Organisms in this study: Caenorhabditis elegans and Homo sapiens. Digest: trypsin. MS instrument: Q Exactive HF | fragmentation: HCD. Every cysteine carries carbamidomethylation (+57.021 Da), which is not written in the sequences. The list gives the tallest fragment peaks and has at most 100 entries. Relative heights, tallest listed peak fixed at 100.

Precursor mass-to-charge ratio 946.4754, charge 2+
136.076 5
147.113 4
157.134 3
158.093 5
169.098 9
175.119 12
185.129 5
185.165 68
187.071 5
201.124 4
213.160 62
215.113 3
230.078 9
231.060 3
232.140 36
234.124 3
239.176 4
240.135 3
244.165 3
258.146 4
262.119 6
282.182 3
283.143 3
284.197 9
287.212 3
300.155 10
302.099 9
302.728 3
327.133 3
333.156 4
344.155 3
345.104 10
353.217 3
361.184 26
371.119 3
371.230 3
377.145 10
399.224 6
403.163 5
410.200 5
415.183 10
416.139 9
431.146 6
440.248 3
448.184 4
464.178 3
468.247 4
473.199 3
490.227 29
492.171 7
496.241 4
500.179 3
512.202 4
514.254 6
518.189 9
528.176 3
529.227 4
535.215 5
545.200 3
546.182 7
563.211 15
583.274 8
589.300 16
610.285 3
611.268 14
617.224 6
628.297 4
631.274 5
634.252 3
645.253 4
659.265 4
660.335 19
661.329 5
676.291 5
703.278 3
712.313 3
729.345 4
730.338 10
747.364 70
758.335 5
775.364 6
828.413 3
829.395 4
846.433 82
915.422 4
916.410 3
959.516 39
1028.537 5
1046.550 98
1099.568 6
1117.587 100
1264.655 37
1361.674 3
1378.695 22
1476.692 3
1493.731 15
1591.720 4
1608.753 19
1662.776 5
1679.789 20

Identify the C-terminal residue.
R = arginine.

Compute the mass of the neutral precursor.
1890.936 Da, from (m/z − 1.00728) × 2.

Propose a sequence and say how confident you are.
VLADDNFASIVSAVEEGR
Match confidence: 99%

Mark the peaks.
y1 175.119
y2 232.140
y3 361.184
y4 490.227
y5 589.300
y6 660.335
y7 747.364
y8 846.433
y9 959.516
y10 1046.550
y11 1117.587
y12 1264.655
y13 1378.695
y14 1493.731
y15 1608.753
y16 1679.789
b2 213.160
b3 284.197
b4 399.224
b5 514.254
b6 628.297
b7 775.364
y1-NH3 158.093
y2-NH3 215.113
y3-NH3 344.155
y4-NH3 473.199
y7-NH3 730.338
y10-H2O 1028.537
y11-H2O 1099.568
y13-NH3 1361.674
y14-NH3 1476.692
y15-NH3 1591.720
y16-NH3 1662.776
b5-H2O 496.241
b6-H2O 610.285
b6-NH3 611.268
b7-NH3 758.335
b9-H2O 915.422
b9-NH3 916.410
a2 185.165
a4 371.230
int LA-CO 157.134
int LA 185.129
int AD 187.071
int SI 201.124
int DN 230.078
int DD 231.060
int NF-CO 234.124
int VSA-H2O 240.135
int VSA 258.146
int NF 262.119
int LAD 300.155
int ADD 302.099
int NFA 333.156
int DDN 345.104
int DNF 377.145
int LADD 415.183
int ADDN 416.139
int DNFA 448.184
int DDNF 492.171